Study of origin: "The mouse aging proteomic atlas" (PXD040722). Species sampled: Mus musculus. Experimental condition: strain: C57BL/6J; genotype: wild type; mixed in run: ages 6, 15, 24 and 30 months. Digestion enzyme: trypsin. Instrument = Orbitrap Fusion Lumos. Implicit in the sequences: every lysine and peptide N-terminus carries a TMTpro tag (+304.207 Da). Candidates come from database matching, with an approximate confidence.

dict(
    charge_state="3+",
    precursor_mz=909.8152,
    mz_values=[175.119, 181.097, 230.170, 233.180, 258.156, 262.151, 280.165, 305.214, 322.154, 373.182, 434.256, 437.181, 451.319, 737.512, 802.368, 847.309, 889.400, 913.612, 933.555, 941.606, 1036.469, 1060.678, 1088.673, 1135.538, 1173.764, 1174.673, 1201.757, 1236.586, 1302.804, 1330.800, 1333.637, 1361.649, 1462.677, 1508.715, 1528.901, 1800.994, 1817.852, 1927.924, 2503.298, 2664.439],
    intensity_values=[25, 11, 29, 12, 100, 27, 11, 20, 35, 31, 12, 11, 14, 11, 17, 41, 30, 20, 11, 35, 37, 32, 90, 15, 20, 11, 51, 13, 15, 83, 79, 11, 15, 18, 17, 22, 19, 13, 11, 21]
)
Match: KGFFIEPTVFSNVTDDM[Oxidation]R (firm, 99%)
Modified residues: oxidation on M17; Chemical formula: C111[13C]14H193N25[15N]4O36S; Calculated monoisotopic mass: 2726.4235 Da; Explained intensity: 73%; Cleavages seen: 9 of 17; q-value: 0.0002; From protein: Retinal dehydrogenase 2 (Aldh1a2, Q62148); Taxon: Mus musculus; Residues whose order the peaks leave open: G2-F3, P7-T8, V9-D15
Annotation:
- 175.119: y1
- 258.156: y2-CH4SO
- 305.214: whole tag
- 322.154: y2
- 373.182: y3-CH4SO
- 437.181: y3
- 737.512: b1
- 802.368: y7-CH4SO
- 889.400: y8-CH4SO
- 913.612: a3
- 941.606: b3
- 1036.469: y9-CH4SO
- 1060.678: a4
- 1088.673: b4
- 1135.538: y10-CH4SO
- 1173.764: a5
- 1201.757: b5
- 1236.586: y11-CH4SO
- 1302.804: a6
- 1330.800: b6
- 1333.637: y12-CH4SO
- 1462.677: y13-CH4SO
- 1528.901: b8